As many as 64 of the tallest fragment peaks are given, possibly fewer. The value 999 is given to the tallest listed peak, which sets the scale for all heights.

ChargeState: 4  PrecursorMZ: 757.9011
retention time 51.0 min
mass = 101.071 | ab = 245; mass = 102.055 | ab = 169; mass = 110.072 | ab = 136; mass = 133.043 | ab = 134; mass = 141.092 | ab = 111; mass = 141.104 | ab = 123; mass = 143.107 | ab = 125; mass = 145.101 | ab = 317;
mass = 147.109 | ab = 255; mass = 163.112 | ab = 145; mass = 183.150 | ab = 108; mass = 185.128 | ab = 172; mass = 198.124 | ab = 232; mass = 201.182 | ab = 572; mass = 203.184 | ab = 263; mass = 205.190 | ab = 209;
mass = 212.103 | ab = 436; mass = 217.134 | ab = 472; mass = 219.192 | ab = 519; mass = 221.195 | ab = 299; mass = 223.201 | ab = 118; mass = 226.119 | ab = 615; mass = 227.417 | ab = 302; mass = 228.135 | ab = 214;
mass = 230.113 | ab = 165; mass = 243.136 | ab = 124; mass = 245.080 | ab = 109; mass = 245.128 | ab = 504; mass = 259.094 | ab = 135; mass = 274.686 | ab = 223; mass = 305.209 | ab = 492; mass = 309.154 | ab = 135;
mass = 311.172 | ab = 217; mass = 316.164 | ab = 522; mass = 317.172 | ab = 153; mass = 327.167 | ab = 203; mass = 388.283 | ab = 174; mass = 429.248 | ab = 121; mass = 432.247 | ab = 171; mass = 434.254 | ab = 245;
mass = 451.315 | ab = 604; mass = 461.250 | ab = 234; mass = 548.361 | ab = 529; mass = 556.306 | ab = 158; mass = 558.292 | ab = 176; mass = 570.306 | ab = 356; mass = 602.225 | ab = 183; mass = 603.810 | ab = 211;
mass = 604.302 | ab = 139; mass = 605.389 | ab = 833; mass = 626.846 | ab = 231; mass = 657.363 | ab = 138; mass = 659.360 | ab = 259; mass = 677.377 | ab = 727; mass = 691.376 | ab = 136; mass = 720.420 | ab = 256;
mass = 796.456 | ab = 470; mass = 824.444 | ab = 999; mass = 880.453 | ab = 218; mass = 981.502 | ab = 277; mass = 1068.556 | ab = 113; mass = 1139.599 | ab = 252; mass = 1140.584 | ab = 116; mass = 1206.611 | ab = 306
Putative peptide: K[+304.2054]DEFPFALEVQTLPQTC[+57.0215]DGPK[+304.2054]
ID confidence: strong
Formula: C122[13C]14H214N32[15N]2O41S | Monoisotopic mass: 3027.5837 Da | Mass error: -2.8 ppm | Backbone bonds with an ion: 14 of 20 | Residues whose order the peaks leave open: K1-E3, V10-L13, P14-Q15
Labelled peaks:
451.315	y1 +K[+304.2054]
548.361	y2 +P
274.686	y2++
605.389	y3 +G
720.420	y4 +D
880.453	y5 +C[+57.0215]
981.502	y6 +T
1206.611	y8 +PQ
603.810	y8++
677.377	b3 +K[+304.2054]DE
824.444	b4 +F
461.250	b5++ +P
1068.556	b6 +F
1139.599	b7 +A
570.306	b7++
626.846	b8++ +L
691.376	b9++ +E
659.360	b3-H2O
309.154	int(PQT-H2O)
316.164	int(PFA)
327.167	int(PQT)
429.248	int(PFAL)
558.292	int(PFALE)
602.225	int(PQTC[+57.0215]D)
657.363	int(PFALEV)
101.071	imm. Q
102.055	imm. E
133.043	imm. C(cam)

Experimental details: Sampled organism(s): Capra hircus. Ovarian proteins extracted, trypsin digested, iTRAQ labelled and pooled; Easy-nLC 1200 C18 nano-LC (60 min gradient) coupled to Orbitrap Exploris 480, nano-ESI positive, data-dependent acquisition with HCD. Recorded for this sample: strain: Anhui white goat; material: ovary; itraq mix: prepubertal and pubertal ovaries. Proteins were cut into peptides with trypsin.